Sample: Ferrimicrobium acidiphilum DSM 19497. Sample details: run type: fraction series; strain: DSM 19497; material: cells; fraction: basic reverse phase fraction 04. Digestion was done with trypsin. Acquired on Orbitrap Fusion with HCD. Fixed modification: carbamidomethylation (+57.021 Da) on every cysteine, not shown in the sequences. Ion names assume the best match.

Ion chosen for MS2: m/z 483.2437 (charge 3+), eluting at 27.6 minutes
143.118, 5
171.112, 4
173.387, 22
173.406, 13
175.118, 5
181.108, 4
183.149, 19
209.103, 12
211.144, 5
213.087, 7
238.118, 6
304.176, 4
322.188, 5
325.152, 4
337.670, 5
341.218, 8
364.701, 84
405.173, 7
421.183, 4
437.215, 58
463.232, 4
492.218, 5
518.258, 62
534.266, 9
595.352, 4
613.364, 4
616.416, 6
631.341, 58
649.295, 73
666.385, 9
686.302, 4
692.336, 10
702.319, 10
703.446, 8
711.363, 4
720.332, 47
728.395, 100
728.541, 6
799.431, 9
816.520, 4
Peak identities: y3 +RDD 405.173; y4 +I 518.258; y5 +I 631.341; y6 +P 728.395; y6(2+) 364.701; y7 +A 799.431; b2 +HA 209.103; b3 +L 322.188; b4 +D 437.215; b5 +P 534.266; b6 +D 649.295; b6(2+) 325.152; b7 +A 720.332; y6-NH3 711.363; b3-H2O 304.176; b7-H2O 702.319; a2 181.108; a7 692.336; PI-CO internal 183.149; PI internal 211.144; DP internal 213.087
Rank 1: HALDPDAPIIRDD (0.99)
Precursor error: -0.7 ppm
Explained intensity: 83%
Bond coverage: 9 of 12
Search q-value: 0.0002
Organism: Ferrimicrobium acidiphilum
Neutral mass: 1446.709 Da
Order not shown by the fragments: H1-A2, R11-D13